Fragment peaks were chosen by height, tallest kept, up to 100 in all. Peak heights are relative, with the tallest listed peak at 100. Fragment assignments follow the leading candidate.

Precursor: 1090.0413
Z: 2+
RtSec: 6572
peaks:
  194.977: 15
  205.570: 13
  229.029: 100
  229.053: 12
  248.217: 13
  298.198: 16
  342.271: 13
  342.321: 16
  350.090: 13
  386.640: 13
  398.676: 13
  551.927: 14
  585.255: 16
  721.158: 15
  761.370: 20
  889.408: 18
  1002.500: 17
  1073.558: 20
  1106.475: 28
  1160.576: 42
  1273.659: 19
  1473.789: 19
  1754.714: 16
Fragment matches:
  761.370 y7
  1002.500 y9
  1073.558 y10
  1160.576 y11
  1273.659 y12
  1473.789 y14
  889.408 b8-NH3
Assignment: NFDSLESLISAIQGDIEEAK
Confidence in the match: probable
Chemical formula: C94H151N23O36 | Share of listed intensity explained: 32% | Bonds covered: 6 of 19 | Protein: Riboflavin kinase (RFK, Q969G6) | Position in protein: 108-127 | Protein's organism: Homo sapiens | Stretches of unproven order: N1-E6, S7-L8, I12-Q13, G14-K20

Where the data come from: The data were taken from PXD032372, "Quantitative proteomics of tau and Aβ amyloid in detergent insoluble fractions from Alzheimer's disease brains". The sample originates from Homo sapiens. Experimental condition: material: frontal cortex; clinical group: Alzheimer's disease. Digestion enzyme: trypsin. Instrument used: Orbitrap Eclipse. Fragmentation used: HCD.